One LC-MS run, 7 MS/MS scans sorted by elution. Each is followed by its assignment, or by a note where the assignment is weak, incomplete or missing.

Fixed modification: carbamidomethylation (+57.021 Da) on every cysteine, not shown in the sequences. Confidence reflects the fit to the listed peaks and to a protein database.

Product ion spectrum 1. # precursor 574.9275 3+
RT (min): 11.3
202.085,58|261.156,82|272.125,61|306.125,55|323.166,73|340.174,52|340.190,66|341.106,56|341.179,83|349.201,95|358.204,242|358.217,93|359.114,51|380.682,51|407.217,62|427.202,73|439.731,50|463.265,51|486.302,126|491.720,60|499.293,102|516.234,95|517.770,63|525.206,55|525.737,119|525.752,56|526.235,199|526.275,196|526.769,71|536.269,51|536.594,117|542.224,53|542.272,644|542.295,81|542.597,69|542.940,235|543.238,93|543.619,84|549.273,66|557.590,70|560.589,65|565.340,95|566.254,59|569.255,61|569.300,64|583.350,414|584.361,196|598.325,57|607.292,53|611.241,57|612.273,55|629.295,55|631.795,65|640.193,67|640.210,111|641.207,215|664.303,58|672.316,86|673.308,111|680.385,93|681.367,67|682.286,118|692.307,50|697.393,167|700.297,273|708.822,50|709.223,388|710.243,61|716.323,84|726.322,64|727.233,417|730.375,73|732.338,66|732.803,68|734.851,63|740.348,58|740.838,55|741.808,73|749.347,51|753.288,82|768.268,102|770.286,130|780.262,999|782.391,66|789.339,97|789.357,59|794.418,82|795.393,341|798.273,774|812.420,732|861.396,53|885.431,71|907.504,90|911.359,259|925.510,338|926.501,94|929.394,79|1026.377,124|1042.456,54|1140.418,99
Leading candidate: RNS[+79.9663]SDSAIDNPKPNK, probability 65%; else RNSS[+79.9663]DSAIDNPKPNK, probability 35%
Same sequence; the site is what is uncertain.
Taxon: Homo sapiens
Annotated peaks (best match): 261.156 y2 | 340.174 b3-H3PO4 | 341.179 y3-NH3 | 349.201 y6++ | 358.204 y3 | 427.202 b4-H3PO4 | 463.265 y8++ | 486.302 y4 | 542.224 b5-H3PO4 | 542.272 prec-H3PO4+++ | 542.295 y10++ | 569.255 prec-NH3+++ | 583.350 y5 | 640.210 b5 | 680.385 y6-NH3 | 697.393 y6 | 700.297 b7-H3PO4 | 709.223 b6-H2O | 727.233 b6 | 734.851 y14-H3PO4++ | 780.262 b7-H2O | 794.418 y7-H2O | 795.393 y7-NH3 | 798.273 b7 | 812.420 y7 | 907.504 y8-H2O | 911.359 b8 | 925.510 y8 | 1026.377 b9 | 1042.456 b10-H3PO4 | 1140.418 b10

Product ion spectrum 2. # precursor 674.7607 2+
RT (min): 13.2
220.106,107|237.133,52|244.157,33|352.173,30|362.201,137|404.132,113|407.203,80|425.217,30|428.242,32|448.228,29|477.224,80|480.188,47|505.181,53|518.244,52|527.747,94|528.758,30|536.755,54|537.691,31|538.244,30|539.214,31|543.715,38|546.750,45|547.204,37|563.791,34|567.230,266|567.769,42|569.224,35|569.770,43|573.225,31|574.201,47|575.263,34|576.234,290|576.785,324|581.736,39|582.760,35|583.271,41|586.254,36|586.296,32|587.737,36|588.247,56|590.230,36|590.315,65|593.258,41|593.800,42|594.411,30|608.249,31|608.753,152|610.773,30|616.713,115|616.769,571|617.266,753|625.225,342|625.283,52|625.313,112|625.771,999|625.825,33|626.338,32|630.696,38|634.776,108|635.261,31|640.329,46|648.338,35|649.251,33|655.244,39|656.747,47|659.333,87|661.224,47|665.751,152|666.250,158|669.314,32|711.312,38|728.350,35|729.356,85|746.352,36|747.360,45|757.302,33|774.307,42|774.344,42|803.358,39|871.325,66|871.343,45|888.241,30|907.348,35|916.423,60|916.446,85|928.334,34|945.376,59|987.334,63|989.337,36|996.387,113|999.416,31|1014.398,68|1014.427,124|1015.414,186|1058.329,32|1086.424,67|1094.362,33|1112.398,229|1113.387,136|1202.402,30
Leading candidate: VHS[+79.9663]TSS[+79.9663]LDSQK, probability 75%; else VHS[+79.9663]TS[+79.9663]SLDSQK, probability 20%
Same sequence; the site is what is uncertain.
Taxon: Homo sapiens
Annotated peaks (best match): 237.133 b2 | 362.201 y3 | 404.132 b3 | 407.203 b4-H3PO4 | 477.224 y4 | 505.181 b4 | 537.691 b9++ | 574.201 b5-H2O | 576.234 y10-H3PO4++ | 590.315 y5 | 616.713 y10-NH3++ | 625.225 y10++ | 625.771 prec-H3PO4++ | 659.333 y6-H3PO4 | 661.224 b6-H3PO4 | 665.751 prec-H2O++ | 666.250 prec-NH3++ | 757.302 y6 | 774.307 b7-H3PO4 | 945.376 y8 | 987.334 b8 | 1014.427 y9-H3PO4 | 1094.362 y9-H2O | 1112.398 y9 | 1202.402 b10

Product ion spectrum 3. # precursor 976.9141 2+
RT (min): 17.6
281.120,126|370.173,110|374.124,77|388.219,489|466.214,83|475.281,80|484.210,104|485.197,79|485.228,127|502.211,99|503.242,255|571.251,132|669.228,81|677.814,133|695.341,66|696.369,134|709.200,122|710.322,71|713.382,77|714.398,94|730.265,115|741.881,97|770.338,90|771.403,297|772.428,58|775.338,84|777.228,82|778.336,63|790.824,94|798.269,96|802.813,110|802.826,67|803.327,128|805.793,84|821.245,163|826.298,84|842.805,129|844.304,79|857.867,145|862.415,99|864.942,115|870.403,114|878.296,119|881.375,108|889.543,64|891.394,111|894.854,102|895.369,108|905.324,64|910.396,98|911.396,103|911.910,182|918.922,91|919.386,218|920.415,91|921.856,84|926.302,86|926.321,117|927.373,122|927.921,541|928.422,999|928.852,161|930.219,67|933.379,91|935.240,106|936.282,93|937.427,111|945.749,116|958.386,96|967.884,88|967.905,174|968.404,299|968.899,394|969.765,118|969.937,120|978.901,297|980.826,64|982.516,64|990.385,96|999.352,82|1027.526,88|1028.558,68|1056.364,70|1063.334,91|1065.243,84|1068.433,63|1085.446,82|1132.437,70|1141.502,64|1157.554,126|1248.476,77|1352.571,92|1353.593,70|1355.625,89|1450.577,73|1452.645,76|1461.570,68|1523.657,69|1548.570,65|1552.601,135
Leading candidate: DGSNKS[+79.9663]GAEEQGPIDGPSK, probability 85%; else DGS[+79.9663]NKSGAEEQGPIDGPSK, probability 5%
Same sequence; the site is what is uncertain.
Calculated mass: 1951.8160 Da
Error: -1.2 ppm
Taxon: Homo sapiens
Annotated peaks (best match): 374.124 b4 | 388.219 y4 | 484.210 b5-H2O | 485.197 b5-NH3 | 485.228 y5-H2O | 503.242 y5 | 571.251 b6-H3PO4 | 669.228 b6 | 696.369 y7-NH3 | 713.382 y7 | 802.813 b16-H2O++ | 870.403 y18-H3PO4++ | 894.854 b18-H2O++ | 910.396 y18-H2O++ | 919.386 y18++ | 926.321 b9 | 927.921 prec-H3PO4++ | 928.422 prec-H3PO4++ isotope | 967.905 prec-H2O++ | 968.404 prec-NH3++ | 968.899 prec-NH3++ isotope | 1085.446 b11-H3PO4 | 1450.577 b14 | 1548.570 b15-NH3

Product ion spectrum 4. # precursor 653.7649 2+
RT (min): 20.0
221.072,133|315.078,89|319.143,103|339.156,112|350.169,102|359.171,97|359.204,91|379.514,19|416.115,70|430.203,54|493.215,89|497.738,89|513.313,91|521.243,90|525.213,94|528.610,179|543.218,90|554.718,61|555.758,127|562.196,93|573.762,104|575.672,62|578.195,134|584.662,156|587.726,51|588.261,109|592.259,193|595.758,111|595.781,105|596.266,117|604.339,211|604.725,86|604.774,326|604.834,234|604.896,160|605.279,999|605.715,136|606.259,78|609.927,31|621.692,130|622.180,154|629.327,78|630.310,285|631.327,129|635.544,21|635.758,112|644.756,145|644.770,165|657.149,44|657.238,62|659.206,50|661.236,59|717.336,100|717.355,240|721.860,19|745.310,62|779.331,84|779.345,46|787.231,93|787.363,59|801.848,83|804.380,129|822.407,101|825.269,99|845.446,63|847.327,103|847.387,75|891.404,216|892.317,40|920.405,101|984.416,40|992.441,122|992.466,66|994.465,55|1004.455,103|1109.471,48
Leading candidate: S[+79.9663]FTSSSPSSPSR, probability 95%
Calculated mass: 1305.5238 Da
Error: -6.6 ppm
Taxon: Homo sapiens
Annotated peaks: 315.078 b2 | 350.169 y7-H2O++ | 359.204 y3 | 416.115 b3 | 604.774 prec-H3PO4++ | 630.310 y6 | 644.770 prec-H2O++ | 659.206 b6-H2O | 717.355 y7 | 787.363 y8-NH3 | 804.380 y8 | 891.404 y9 | 992.466 y10

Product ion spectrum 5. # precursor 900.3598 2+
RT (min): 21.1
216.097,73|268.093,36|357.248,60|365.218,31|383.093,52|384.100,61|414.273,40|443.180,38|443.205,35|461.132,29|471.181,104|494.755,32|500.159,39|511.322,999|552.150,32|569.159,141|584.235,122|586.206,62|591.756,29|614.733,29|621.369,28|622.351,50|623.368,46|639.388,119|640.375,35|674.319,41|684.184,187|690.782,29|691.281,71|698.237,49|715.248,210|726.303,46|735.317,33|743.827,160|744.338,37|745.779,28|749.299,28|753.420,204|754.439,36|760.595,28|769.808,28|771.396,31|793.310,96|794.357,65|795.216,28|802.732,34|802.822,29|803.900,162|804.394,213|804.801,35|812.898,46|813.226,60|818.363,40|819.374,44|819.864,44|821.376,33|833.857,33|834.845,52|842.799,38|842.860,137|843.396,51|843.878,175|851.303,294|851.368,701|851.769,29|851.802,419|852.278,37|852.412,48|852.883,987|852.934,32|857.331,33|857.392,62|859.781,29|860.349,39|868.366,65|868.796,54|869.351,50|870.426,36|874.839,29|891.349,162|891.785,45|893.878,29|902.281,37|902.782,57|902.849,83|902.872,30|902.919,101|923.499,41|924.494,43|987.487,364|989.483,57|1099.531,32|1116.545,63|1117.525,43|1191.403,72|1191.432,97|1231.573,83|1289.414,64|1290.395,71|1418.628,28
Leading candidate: SQS[+79.9663]GEDESM[+15.9949]NQPGPIK, probability 98%
Calculated mass: 1798.7081 Da
Error: -1.7 ppm
Taxon: Homo sapiens
Annotated peaks: 216.097 b2 | 357.248 y3 | 365.218 PGPI internal | 383.093 b3 | 414.273 y4 | 471.181 b5-H3PO4 | 511.322 y5 | 569.159 b5 | 586.206 b6-H3PO4 | 622.351 y6-NH3 | 639.388 y6 | 684.184 b6 | 715.248 b7-H3PO4 | 743.827 y14-H3PO4++ | 753.420 y7 | 795.216 b7-H2O | 813.226 b7 | 851.368 prec-H3PO4++ | 891.349 prec-H2O++ | 987.487 y9 | 1116.545 y10 | 1191.432 b11-H3PO4 | 1231.573 y11 | 1289.414 b11

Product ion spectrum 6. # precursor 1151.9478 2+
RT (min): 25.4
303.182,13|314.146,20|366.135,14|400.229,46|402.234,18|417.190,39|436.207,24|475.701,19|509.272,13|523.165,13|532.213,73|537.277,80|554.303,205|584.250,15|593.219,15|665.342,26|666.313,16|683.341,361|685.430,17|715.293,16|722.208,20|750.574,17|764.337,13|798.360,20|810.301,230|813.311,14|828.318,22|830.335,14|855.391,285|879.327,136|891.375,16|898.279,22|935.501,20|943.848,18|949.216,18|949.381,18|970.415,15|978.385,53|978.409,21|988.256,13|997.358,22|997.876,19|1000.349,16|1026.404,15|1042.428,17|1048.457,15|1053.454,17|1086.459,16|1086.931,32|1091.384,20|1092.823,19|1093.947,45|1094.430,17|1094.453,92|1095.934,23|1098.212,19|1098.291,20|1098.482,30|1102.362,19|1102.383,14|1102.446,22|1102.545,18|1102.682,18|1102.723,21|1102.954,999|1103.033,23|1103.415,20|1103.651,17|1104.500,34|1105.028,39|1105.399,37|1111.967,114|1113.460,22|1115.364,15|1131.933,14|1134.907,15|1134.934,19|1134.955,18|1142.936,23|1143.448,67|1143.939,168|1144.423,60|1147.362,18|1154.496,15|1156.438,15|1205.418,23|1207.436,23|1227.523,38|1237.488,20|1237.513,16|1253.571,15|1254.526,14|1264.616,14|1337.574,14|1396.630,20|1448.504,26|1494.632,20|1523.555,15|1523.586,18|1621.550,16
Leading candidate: MREDYDS[+79.9663]VEQDGDEPGPQR, probability 99%
Calculated mass: 2301.8845 Da
Error: -1.5 ppm
Taxon: Homo sapiens
Annotated peaks: 303.182 y2 | 400.229 y3 | 417.190 b3 | 523.165 EDYD internal | 532.213 b4 | 537.277 y5-NH3 | 554.303 y5 | 665.342 y6-H2O | 666.313 y6-NH3 | 683.341 y6 | 798.360 y7 | 810.301 b6 | 855.391 y8 | 879.327 b7-H3PO4 | 943.848 y16++ | 970.415 y9 | 978.409 b8-H3PO4 | 1098.482 y10 | 1102.954 prec-H3PO4++ | 1142.936 prec-H2O++ | 1143.448 prec-NH3++ | 1205.418 b9 | 1227.523 y11 | 1448.504 b11

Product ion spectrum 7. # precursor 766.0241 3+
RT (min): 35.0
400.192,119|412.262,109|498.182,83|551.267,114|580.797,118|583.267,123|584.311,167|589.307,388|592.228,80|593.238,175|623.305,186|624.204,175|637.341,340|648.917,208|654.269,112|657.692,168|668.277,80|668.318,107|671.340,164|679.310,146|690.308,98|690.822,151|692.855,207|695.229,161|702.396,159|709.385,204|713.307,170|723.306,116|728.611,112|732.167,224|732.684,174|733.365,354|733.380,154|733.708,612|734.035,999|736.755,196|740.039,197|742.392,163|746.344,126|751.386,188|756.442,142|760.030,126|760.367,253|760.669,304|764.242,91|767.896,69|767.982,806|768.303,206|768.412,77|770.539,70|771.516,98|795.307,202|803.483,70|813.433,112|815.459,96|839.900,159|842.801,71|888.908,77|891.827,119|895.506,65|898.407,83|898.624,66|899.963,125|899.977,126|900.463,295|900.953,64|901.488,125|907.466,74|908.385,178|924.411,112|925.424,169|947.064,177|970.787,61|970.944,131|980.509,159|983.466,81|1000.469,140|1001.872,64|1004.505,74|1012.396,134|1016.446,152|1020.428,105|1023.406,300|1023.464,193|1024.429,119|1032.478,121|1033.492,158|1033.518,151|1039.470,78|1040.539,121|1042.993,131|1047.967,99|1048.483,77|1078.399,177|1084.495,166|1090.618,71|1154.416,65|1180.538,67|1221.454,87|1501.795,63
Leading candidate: RSSS[+79.9663]PAELDLKDDLQQTQGK, probability 70%; else RS[+79.9663]SSPAELDLKDDLQQTQGK, probability 10%; else RSS[+79.9663]SPAELDLKDDLQQTQGK, probability 10%
Same sequence; the site is what is uncertain.
Taxon: Homo sapiens
Annotated peaks (best match): 400.192 b4-H3PO4 | 580.797 y10++ | 637.341 y11++ | 671.340 y6-H2O | 690.308 b12++ | 733.380 prec-H3PO4+++ | 742.392 y13-H2O++ | 751.386 y13++ | 760.030 prec-H2O+++ | 760.367 prec-NH3+++ | 795.307 b7 | 899.963 y16++ | 908.385 b8 | 925.424 b9-H3PO4 | 983.466 y17++ | 1023.406 b9 | 1032.478 y9 | 1501.795 y13

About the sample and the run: Organism of origin: Homo sapiens. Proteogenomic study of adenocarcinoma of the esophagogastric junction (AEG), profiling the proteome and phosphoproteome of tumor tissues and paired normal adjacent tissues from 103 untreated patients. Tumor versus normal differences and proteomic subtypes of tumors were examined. Proteolysis was carried out with trypsin. Recorded on autoflex.